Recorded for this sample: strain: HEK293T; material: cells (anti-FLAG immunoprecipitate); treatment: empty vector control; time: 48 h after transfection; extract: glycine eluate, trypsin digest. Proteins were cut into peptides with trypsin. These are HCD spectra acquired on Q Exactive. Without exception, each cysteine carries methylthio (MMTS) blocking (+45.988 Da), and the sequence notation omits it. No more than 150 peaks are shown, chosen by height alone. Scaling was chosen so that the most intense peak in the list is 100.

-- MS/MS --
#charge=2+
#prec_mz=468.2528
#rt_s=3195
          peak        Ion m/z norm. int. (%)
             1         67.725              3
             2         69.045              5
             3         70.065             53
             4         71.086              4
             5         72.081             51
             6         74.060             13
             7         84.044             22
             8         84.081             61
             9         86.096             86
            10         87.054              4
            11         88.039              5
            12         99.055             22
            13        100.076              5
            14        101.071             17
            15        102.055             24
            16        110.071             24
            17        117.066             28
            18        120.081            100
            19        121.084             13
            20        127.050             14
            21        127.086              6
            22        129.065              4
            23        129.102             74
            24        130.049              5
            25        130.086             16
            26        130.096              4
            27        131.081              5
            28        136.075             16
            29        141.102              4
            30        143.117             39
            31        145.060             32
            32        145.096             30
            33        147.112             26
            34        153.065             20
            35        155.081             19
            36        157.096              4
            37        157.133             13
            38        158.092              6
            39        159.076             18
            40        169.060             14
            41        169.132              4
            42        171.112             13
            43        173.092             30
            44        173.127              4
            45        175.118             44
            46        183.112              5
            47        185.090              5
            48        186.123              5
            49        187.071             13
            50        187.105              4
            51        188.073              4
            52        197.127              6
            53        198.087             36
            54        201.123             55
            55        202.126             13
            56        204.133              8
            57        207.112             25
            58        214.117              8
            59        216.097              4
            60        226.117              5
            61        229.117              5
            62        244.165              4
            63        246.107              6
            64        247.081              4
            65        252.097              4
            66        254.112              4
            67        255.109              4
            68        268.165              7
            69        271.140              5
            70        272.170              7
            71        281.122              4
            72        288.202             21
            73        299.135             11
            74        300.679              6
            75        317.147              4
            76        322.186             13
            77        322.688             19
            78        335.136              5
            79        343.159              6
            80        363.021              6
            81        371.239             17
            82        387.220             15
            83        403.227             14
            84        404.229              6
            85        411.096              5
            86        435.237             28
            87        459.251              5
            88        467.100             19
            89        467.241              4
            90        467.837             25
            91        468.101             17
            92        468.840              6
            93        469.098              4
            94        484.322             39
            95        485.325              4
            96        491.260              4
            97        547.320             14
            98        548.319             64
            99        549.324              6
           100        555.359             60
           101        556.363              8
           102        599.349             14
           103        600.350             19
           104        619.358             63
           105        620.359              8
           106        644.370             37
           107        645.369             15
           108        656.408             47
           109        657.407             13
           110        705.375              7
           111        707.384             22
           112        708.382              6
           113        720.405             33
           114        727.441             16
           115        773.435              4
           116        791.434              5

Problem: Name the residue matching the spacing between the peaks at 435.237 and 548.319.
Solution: Gap 113.082: leucine or isoleucine (L/I), residue mass 113.084.

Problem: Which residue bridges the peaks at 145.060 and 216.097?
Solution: Here the gap is 71.037, a match for alanine (A) with its residue mass of 71.037.

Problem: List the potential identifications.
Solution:
1) GSATALM[Oxidation]IR | very strong, 99%

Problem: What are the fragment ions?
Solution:
86.096,imm. L/I
548.319,y4+
619.358,y5+
555.359,y5-CH4SO+
656.408,y6-CH4SO+
175.118,y1+
484.322,y4-CH4SO+
198.087,b3-H2O+
720.405,y6+
145.060,b2+
117.066,a2+
435.237,y3+
288.202,y2+
371.239,y3-CH4SO+
727.441,y7-CH4SO+
387.220,y7-H2O++
127.050,b2-H2O+
657.407,y6-CH4SO+ 13C
74.060,imm. T
299.135,b4-H2O+
620.359,y5+ 13C
556.363,y5-CH4SO+ 13C
158.092,y1-NH3+
549.324,y4+ 13C
791.434,y7+
485.325,y4-CH4SO+ 13C
773.435,y7-H2O+
317.147,b4+
216.097,b3+

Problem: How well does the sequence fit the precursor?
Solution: m/z calculated: 468.2526. Resulting error: +0.5 ppm.

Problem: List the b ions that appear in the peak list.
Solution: b2, b3 and b4.